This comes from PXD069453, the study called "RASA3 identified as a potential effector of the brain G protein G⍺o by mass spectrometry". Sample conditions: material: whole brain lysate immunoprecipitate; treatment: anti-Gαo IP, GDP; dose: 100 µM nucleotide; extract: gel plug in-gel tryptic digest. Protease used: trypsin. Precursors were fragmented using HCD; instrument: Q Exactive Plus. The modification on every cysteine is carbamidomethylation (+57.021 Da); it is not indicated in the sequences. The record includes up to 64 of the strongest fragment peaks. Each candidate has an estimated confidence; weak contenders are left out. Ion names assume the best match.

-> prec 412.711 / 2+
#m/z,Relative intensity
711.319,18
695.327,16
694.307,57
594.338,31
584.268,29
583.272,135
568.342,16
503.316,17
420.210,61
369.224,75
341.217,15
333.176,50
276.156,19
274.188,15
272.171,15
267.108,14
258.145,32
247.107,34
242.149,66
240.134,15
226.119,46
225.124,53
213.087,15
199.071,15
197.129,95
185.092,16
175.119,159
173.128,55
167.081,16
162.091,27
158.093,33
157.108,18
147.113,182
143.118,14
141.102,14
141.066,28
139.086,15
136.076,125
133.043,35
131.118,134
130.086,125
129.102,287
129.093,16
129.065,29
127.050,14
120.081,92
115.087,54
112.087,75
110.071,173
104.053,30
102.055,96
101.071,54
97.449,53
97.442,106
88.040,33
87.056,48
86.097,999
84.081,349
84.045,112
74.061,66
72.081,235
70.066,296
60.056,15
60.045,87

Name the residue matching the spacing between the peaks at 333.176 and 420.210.
The residue mass of serine (S) is 87.032, which matches the gap of 87.034.

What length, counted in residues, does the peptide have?
The peptide is 7 residues long.

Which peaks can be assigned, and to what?
y1 (147.113); y2 (276.156); y3 (333.176); y4 (420.210); y5 (583.272); b2 (242.149); y1-H2O (129.102); y1-NH3 (130.086); y2-H2O (258.145); y6-NH3 (694.307); b2-NH3 (225.124); immonium S (60.045); immonium E-H2O (84.045); immonium K-NH3 (84.081); immonium L/I (86.097); immonium Q (101.071); immonium E (102.055); immonium Y (136.076)

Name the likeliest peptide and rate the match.
LQYSGEK
Reliability: high, 99%
Close rivals: none close

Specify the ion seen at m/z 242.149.
You are looking at b2 at m/z 242.149, which corresponds to the first 2 residues (LQ), charge 1+.

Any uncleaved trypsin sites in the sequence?
Zero.